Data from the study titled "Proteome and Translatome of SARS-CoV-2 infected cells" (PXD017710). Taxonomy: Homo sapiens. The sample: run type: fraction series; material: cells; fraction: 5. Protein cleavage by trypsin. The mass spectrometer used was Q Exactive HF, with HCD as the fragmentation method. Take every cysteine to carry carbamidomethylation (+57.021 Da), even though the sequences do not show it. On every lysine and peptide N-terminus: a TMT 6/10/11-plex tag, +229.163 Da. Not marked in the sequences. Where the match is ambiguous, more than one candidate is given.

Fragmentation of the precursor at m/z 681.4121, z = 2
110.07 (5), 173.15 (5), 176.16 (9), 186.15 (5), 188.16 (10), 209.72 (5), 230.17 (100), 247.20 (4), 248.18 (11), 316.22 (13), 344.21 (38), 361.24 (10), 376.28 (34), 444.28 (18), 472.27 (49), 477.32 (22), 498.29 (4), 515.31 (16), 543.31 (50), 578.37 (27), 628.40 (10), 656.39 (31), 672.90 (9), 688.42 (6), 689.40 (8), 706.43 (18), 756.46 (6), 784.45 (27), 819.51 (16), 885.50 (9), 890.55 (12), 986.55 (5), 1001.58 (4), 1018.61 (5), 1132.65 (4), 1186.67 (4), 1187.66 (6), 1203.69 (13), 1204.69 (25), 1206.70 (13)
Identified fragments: {"y1 +K": 376.28, "y2 +T": 477.32, "y3 +T": 578.37, "y4 +Q": 706.43, "y5 +L": 819.51, "y6 +A": 890.55, "y7 +Q": 1018.61, "b1 +N": 344.21, "b2 +Q": 472.27, "b3 +A": 543.31, "b4 +L": 656.39, "b5 +Q": 784.45, "b6 +T": 885.50, "b7 +T": 986.55, "y4-H2O": 688.42, "y4-NH3": 689.40, "y7-NH3": 1001.58, "a1": 316.22, "a2": 444.28, "a3": 515.31, "a4": 628.40, "a5": 756.46, "parent-NH3^2": 672.90, "cleaved tag": 230.17}
Assignment: NQALQTTK
Probability: 0.99
Other candidates: none
Modified residues: only the fixed ones
Formula: C53[13C]8H106N14[15N]2O18
Intensity explained: 80%
Cleavages seen: 7 of 7
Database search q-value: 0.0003
Protein: C2 domain-containing protein 5 (C2CD5, Q86YS7)
Location: 799-806
Taxon: Homo sapiens
Observed mass: 1360.810 Da
Order not shown by the fragments: none